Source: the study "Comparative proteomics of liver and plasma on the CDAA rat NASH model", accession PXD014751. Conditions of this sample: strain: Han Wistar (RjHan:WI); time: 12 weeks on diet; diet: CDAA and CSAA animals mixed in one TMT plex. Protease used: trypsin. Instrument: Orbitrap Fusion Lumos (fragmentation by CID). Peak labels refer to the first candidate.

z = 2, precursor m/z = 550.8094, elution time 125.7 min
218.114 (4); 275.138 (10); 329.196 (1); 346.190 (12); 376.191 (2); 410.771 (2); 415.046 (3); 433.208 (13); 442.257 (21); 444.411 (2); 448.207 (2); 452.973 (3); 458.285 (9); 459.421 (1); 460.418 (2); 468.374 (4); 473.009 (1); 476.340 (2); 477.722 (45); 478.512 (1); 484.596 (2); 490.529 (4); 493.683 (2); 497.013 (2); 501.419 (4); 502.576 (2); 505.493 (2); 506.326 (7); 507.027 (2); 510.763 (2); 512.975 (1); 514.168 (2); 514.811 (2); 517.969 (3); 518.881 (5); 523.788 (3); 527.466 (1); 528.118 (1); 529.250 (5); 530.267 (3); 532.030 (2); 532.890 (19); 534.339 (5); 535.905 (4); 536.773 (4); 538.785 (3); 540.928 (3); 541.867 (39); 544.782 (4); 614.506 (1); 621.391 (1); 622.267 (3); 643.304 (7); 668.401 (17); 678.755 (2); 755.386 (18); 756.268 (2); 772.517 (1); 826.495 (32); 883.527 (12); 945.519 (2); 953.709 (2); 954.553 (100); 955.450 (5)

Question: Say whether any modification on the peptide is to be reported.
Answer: Yes, a TMT 6/10/11-plex tag on the N-terminus.

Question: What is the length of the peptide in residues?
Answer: Peptide length = 9 residues.

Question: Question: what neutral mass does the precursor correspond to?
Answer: By the relation M = (m/z − 1.00728) × 2, M is 1099.604 Da.

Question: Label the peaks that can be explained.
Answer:
- 218.114: y2
- 275.138: y3
- 433.208: y5
- 458.285: b2
- 826.495: b6
- 883.527: b7
- 954.553: b8

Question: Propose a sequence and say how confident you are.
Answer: [TMT6plex]-VEPLSAGAQ
How sure: 99%

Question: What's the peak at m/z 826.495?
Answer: That's b6 at m/z 826.495, in other words the first 6 residues (VEPLSA), charge 1+.

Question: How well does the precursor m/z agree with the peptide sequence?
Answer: By calculation the m/z is 550.8111, which means an error of -3.1 ppm.